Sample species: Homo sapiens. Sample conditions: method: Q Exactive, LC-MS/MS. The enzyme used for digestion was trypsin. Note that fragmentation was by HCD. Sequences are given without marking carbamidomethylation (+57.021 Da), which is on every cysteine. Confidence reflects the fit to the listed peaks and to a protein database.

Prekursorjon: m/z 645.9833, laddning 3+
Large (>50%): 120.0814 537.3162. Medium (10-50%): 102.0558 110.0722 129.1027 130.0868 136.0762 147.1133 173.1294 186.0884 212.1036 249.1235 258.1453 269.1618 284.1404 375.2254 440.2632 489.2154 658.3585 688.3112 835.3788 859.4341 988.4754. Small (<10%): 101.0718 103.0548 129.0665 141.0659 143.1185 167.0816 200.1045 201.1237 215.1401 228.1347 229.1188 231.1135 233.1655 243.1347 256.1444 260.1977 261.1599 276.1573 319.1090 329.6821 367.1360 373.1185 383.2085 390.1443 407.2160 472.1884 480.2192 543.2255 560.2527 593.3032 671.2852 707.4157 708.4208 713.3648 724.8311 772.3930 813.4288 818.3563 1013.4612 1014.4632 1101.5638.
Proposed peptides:
- NGM(ox)AVAQFLESNPWVEK (99%)
Modifications: oxidation on M3
Calculated mass: 1934.9196 Da
Explained intensity: 65%
From protein: Cystathionine gamma-lyase (CTH, P32929)
Protein positions: 272-288
Stretches of unproven order: N1-M3, P13-W14
Labelled peaks:
- 101.07: imm(Q)
- 102.06: imm(E)
- 120.08: imm(F)
- 129.10: y1-H2O
- 130.09: y1-NH3
- 147.11: y1
- 200.10: int. AQ
- 201.12: int. VE-CO
- 212.10: int. NP
- 215.14: int. LE-CO
- 229.12: int. VE
- 233.17: int. FL-CO
- 243.13: int. LE
- 256.14: int. PW-CO
- 258.15: y2-H2O
- 261.16: int. FL
- 276.16: y2
- 284.14: int. PW
- 319.11: b3
- 329.68: y5^2+
- 373.12: b4-NH3
- 375.23: y3
- 383.21: int. PWV
- 390.14: b4
- 472.19: b5-NH3
- 489.22: b5
- 543.23: b6-NH3
- 560.25: b6
- 658.36: y5
- 671.29: b7-NH3
- 688.31: b7
- 772.39: y6
- 818.36: b8-NH3
- 835.38: b8
- 859.43: y7
- 988.48: y8
- 1101.56: y9